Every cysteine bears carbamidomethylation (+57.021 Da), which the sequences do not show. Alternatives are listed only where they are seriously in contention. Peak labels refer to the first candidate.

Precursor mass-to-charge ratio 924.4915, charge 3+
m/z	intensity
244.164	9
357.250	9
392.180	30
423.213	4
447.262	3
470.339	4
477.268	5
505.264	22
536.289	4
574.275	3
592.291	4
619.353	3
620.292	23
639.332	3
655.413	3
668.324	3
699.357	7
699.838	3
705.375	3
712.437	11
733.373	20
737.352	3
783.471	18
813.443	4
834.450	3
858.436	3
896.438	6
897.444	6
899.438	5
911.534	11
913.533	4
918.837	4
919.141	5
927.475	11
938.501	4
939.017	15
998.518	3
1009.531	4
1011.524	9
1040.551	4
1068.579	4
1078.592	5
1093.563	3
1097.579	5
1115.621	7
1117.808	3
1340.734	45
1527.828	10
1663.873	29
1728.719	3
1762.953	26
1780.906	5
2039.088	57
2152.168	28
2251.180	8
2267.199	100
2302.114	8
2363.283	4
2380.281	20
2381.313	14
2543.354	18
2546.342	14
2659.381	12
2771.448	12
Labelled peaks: 244.164 = y2+ +PK; 357.250 = y3+ +L; 470.339 = y4+ +L; 655.413 = y6+ +NA; 712.437 = y7+ +G; 783.471 = y8+ +A; 911.534 = y9+ +Q; 1115.621 = y11+ +GF; 1340.734 = y13+ +PQ; 1663.873 = y15+ +HW; 1762.953 = y16+ +V; 938.501 = y17++ +L; 2039.088 = y18+ +Y; 2152.168 = y19+ +L; 2267.199 = y20+ +D; 2380.281 = y21+ +L; 2543.354 = y22+ +Y; 392.180 = b3+ +LDY; 505.264 = b4+ +L; 620.292 = b5+ +D; 733.373 = b6+ +L; 896.438 = b7+ +Y; 1009.531 = b8+ +L; 2302.114 = b20+; 1011.524 = y18-NH3++; 2363.283 = y21-NH3+; 477.268 = a4+; 2771.448 = parent+; 423.213 = VHW internal; 897.444 = b7+ 13C
Candidate sequences:
1. LDYLDLYLVHWPQGFQAGNALLPK | very strong, 99%
Chemical formula: C133H195N31O34 | Error: +1.6 ppm | Matched intensity: 75% | Cleavages seen: 17 of 23 | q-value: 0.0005 | Taxon: Mus musculus | Precursor neutral mass: 2770.453 Da | Stretches of unproven order: L1-D2, H10-W11, P12-Q13, G14-F15, N19-A20, P23-K24

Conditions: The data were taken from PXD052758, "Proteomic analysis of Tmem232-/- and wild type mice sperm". organism=Mus musculus. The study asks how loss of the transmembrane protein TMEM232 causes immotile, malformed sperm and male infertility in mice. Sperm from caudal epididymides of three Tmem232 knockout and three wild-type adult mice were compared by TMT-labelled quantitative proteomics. Conditions of this sample: material: sperm from caudal epididymis; time: 8 weeks old; multiplexed genotypes: Tmem232 knockout and wild type. Digested with trypsin. The instrument used was timsTOF Pro. Fragment m/z values are singly charged equivalents where a charge could be assigned, and as recorded otherwise.